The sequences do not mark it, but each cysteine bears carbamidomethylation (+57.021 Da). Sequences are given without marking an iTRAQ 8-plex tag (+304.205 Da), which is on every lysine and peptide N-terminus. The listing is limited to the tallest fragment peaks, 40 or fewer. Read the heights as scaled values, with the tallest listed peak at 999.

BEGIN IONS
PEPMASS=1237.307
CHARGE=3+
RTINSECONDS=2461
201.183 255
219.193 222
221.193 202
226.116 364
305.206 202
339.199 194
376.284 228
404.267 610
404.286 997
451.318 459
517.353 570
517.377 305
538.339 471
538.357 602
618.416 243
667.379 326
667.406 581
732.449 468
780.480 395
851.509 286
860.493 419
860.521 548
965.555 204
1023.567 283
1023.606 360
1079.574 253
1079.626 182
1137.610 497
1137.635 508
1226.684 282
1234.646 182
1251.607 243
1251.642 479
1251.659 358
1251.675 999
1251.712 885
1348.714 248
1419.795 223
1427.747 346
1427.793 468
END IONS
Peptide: VITNQYNNPAGLYSSENISNFNNALESK
P(correct): 0.99
PTMs: only the fixed ones; Calculated monoisotopic mass: 3708.8845 Da; Matched intensity: 45%; Bond coverage: 16 of 27; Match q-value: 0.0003; From protein: PDZ and LIM domain 1 (PDLIM1, A0ABI7XWP8); Location: 173-200; Organism: Felis catus; Residues the ladder does not order: I2-T3, A10-I18, S19-N20, F21-N22
Assignments:
451.318  y1
538.357  y2
667.406  y3
780.480  y4
851.509  y5
965.555  y6
1226.684  y8
1427.747  y10
404.286  b1
618.416  b3
732.449  b4
860.521  b5
1023.567  b6
1137.610  b7
1251.659  b8
1348.714  b9
1234.646  b8-NH3
376.284  a1

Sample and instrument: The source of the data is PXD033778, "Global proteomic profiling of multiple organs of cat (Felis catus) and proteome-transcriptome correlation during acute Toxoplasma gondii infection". The material is from Felis catus. Experimental condition: time: 7 days post-infection. Enzyme used for proteolysis: trypsin. Analysis was carried out on TripleTOF 5600.